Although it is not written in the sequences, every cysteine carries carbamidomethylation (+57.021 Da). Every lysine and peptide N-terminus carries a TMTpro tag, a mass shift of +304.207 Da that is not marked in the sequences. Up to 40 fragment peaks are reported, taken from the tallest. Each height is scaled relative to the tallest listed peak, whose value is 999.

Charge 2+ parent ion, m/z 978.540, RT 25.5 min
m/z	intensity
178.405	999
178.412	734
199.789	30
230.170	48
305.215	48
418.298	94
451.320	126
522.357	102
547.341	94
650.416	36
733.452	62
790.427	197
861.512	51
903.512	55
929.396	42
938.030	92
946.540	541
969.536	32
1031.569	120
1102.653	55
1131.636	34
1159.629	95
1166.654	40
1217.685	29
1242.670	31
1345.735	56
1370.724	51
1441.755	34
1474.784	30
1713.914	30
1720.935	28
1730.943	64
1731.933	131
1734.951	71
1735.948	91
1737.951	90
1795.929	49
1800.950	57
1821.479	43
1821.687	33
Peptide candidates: {"LEQDLQQM(ox)QAK": "99%"}
Share of listed intensity explained: 43%; Bonds covered: 9 of 10; Source protein: Nucleoprotein TPR (TPR, P12270); Position in protein: 1286-1296; Order not shown by the fragments: Q3-D4
Fragment annotation:
- 305.215: cleaved tag
- 418.298: b1
- 451.320: y1
- 522.357: y2
- 547.341: b2
- 650.416: y3
- 733.452: y4-CH4SO
- 790.427: b4
- 861.512: y5-CH4SO
- 903.512: b5
- 946.540: p-CH4SO^2+
- 969.536: p-H2O^2+
- 1031.569: b6
- 1102.653: y7-CH4SO
- 1131.636: a7
- 1159.629: b7
- 1166.654: y7
- 1217.685: y8-CH4SO
- 1242.670: b8-CH4SO
- 1345.735: y9-CH4SO
- 1370.724: b9-CH4SO
- 1441.755: b10-CH4SO
- 1474.784: y10-CH4SO

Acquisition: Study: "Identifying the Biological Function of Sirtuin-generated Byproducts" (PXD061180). Source species: Homo sapiens. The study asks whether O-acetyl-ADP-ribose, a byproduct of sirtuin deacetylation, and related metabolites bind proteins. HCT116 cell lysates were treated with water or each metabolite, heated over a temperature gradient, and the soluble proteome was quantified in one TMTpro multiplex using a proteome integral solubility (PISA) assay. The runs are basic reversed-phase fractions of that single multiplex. Sample conditions: strain: HCT116; material: cell lysate; extract: soluble fraction after 48-58 °C heat gradient; multiplexed treatments: water control, O-acetyl-ADP-ribose, ADP-ribose, nicotinamide, NAD, AMP (1 mM each). The enzyme used for digestion was trypsin. These are HCD spectra acquired on Orbitrap Fusion Lumos.